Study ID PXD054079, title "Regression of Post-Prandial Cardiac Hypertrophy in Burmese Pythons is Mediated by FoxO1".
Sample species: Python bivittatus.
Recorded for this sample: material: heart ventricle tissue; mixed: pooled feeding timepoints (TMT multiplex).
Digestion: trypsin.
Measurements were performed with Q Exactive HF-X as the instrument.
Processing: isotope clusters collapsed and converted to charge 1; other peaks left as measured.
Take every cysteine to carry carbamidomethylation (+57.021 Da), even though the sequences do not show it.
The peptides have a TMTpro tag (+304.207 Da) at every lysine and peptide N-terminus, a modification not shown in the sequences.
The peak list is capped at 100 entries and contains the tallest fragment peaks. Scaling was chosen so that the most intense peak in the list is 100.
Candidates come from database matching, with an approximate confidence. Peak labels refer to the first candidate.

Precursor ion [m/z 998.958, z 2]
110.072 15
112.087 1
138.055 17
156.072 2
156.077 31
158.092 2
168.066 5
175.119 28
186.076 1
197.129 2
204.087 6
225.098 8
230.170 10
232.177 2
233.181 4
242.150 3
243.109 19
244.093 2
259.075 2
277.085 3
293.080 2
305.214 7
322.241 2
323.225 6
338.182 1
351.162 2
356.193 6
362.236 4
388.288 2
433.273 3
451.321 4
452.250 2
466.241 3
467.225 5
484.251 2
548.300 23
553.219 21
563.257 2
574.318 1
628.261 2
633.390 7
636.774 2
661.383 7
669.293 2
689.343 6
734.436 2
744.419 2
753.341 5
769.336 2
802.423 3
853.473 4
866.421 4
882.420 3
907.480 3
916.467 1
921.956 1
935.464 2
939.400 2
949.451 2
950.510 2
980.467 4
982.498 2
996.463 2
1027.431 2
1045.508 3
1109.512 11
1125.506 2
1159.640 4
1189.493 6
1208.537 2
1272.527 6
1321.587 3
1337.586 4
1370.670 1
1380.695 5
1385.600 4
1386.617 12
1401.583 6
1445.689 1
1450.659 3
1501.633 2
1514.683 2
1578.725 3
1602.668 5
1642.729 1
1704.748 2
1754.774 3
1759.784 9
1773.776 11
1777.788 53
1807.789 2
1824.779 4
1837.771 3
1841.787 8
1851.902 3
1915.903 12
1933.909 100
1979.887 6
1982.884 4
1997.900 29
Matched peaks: 112.087 immonium R-NH3 | 158.092 y1-NH3 | 175.119 y1 | 305.214 intact tag | 362.236 b1 | 433.273 b2 | 548.300 b3 | 553.219 y3 | 633.390 a4 | 661.383 b4 | 744.419 b5-CH4SO | 907.480 b6-CH4SO | 939.400 y7 | 1189.493 y9 | 1272.527 y10-CH4SO | 1380.695 b11-CH4SO
Peptide call: GADIM(ox)YSGTIDCW(diox)R (confidence 0.40)
Neutral mass: 1995.901 Da